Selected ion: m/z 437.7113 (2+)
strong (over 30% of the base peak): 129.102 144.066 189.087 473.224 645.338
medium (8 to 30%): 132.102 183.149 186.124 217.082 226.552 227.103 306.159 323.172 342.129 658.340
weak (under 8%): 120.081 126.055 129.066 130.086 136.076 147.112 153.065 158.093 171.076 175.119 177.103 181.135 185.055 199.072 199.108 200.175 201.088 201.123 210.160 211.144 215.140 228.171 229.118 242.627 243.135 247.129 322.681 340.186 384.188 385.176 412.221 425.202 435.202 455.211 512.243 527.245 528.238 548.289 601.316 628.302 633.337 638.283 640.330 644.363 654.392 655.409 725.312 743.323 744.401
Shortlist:
1. DTGKPEDL (prob. 0.99)
Modified residues: none
Monoisotopic mass: 873.4080 Da
Protein match: Glucose-1-phosphate thymidylylransferase, long form (Ferpe_1869, H9UEH5)
Position in protein: 221-228
Precursor neutral mass: 873.408 Da
Cleavage: one end was not made by the enzyme
Order not fixed by the main ion series: D1-T2, P5-E6
Assignments:
m/z 132.102: y1
m/z 247.129: y2
m/z 473.224: y4
m/z 601.316: y5
m/z 658.340: y6
m/z 217.082: b2
m/z 743.323: b7
m/z 229.118: y2-H2O
m/z 455.211: y4-H2O
m/z 640.330: y6-H2O
m/z 199.072: b2-H2O
m/z 384.188: b4-H2O
m/z 385.176: b4-NH3
m/z 725.312: b7-H2O
m/z 189.087: a2
m/z 342.129: internal-PED
m/z 412.221: internal-GKPE

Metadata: The analysed material came from Fervidobacterium pennivorans DSM 9078. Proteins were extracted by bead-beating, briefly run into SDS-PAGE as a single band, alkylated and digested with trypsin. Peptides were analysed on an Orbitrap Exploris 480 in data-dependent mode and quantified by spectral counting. The sample: strain: DSM 9078; genome: CP003260. The peptides result from digestion with trypsin. Acquired on Orbitrap Exploris 480.